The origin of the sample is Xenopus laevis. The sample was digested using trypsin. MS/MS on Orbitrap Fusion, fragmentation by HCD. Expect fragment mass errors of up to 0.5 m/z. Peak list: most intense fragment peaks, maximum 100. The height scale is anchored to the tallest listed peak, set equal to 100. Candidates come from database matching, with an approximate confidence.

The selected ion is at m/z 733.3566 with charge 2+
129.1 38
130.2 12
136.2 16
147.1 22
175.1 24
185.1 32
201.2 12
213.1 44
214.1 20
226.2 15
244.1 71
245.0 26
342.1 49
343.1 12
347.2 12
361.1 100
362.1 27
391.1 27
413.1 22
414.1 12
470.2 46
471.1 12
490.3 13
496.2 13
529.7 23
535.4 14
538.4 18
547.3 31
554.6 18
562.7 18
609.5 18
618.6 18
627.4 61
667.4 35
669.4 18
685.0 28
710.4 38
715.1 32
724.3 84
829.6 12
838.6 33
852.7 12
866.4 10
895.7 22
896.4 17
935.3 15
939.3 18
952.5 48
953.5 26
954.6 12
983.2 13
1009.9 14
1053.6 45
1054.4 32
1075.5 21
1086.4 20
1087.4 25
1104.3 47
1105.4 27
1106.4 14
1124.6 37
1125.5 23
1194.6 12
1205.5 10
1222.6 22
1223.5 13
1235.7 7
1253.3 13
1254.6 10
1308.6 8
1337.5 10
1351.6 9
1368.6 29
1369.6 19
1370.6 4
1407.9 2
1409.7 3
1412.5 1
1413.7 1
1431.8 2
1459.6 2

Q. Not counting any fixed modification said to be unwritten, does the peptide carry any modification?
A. None to report.

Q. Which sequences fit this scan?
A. PDEATNQYRFPK
Chance of being right: 0.99
Could also be: none found

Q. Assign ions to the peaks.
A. y1 at 147.1 | y2 at 244.1 | y3 at 391.1 | y4 at 547.3 | y5 at 710.4 | y6 at 838.6 | y7 at 952.5 | y8 at 1053.6 | y9 at 1124.6 | y10++ at 627.4 | y11 at 1368.6 | y11++ at 685.0 | b2 at 213.1 | b3 at 342.1 | b4 at 413.1 | b9 at 1075.5 | b9++ at 538.4 | b10 at 1222.6 | y1-H2O at 129.1 | y2-H2O at 226.2 | y10-H2O at 1235.7 | y11-NH3 at 1351.6 | b5-H2O at 496.2 | b10-NH3 at 1205.5 | a2 at 185.1 | a10 at 1194.6 | parent-H2O++ at 724.3 | immonium Y at 136.2 | y7 isotope at 953.5 | y8 isotope at 1054.4 | y9 isotope at 1125.5 | b10 isotope at 1223.5 | y11 isotope at 1369.6

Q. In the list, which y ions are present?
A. y1, y2, y3, y4, y5, y6, y7, y8, y9, y10 and y11.

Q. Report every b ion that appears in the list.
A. b2, b3, b4, b9 and b10.

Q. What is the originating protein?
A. TRPM8 channel-associated factor homolog (LOC108711268, A0A1L8GZZ1), residues 401 to 412.